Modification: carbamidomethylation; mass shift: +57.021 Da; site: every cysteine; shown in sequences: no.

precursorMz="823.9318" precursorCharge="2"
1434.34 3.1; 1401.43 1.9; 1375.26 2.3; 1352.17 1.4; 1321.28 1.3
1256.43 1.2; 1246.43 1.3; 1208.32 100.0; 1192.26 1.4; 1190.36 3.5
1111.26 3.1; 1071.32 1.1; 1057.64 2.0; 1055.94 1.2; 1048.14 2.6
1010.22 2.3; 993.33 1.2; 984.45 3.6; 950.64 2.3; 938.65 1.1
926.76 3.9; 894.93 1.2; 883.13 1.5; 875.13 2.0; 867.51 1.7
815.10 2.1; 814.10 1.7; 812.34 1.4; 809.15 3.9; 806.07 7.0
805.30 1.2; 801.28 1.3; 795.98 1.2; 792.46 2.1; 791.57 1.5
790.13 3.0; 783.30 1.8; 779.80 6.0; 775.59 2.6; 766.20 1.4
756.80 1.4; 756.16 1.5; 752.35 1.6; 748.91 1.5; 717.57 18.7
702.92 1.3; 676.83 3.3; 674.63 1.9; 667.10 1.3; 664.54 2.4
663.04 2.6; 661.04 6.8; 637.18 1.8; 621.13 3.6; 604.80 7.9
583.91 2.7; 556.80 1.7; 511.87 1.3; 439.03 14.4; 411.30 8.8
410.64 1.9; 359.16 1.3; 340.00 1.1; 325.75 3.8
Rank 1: VLLIPTDEEM[Oxidation]MIAR (confidence 0.55); else VLLIPTDEEMM[Oxidation]IAR (confidence 0.45)
Positional isomers that this scan does not fully resolve.
Organism: Trichococcus patagoniensis
What each peak is, assuming the first:
* 1111.26 = y9
* 1208.32 = y10
* 661.04 = y11^2
* 1434.34 = y12
* 717.57 = y12^2
* 439.03 = b4
* 1190.36 = y10-18

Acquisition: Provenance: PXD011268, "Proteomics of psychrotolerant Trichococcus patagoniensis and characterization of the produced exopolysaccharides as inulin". The sample comes from Trichococcus patagoniensis. Sample details: strain: DSM 18806T; material: cells; treatment: growth at 30 °C; extract: French press lysate, in-gel tryptic digest; fraction: gel slice b. The enzyme used for digestion was trypsin. Which instrument and fragmentation? LTQ Orbitrap and CID. Fragment m/z values are accurate only to about 0.5.